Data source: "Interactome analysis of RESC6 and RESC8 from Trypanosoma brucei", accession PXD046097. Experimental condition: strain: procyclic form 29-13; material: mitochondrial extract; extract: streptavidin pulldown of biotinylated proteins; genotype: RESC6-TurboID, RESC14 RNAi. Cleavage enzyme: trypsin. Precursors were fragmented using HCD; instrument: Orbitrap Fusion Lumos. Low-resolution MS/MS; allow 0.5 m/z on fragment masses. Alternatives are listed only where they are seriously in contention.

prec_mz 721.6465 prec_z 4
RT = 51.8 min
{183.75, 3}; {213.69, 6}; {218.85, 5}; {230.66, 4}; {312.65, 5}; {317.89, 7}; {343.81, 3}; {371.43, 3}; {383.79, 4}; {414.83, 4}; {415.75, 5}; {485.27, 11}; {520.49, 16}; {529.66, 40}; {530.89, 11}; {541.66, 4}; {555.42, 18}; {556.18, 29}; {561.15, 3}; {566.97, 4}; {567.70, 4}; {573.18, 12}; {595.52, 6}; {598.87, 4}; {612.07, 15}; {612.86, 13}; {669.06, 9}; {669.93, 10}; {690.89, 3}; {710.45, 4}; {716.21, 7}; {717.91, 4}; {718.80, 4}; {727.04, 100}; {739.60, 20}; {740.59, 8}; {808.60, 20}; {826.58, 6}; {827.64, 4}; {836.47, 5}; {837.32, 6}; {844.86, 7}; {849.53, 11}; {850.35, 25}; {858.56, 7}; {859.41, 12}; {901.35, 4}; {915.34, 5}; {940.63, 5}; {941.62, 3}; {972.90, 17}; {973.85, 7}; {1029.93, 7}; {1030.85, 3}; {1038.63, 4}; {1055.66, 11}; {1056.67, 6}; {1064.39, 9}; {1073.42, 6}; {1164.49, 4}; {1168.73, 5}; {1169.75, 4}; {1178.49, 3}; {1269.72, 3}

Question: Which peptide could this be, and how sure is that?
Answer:
- RRPPHLAPLALNDYTLDNSPIPDVAK, 99%

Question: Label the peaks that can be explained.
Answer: 529.66 y5 | 739.60 y7 +PI | 826.58 y8 +S | 940.63 y9 +N | 1055.66 y10 +D | 1168.73 y11 +L | 1269.72 y12 +T | 414.83 b7 2+ | 555.42 b10 2+ +PLA | 612.07 b11 2+ +L | 669.06 b12 2+ +N | 858.56 b15 2+ +DYT | 972.90 b17 2+ +LD | 1029.93 b18 2+ +N | 1073.42 b19 2+ +S | 1178.49 b21 2+ +PI | 849.53 b15-H2O 2+ | 1064.39 y20 2+ or b19-H2O 2+ | 827.64 y8 iso1 | 941.62 y9 iso1 | 1056.67 y10 iso1 | 1169.75 y11 iso1

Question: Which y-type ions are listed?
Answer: y5, y7, y8, y9, y10, y11 and y12.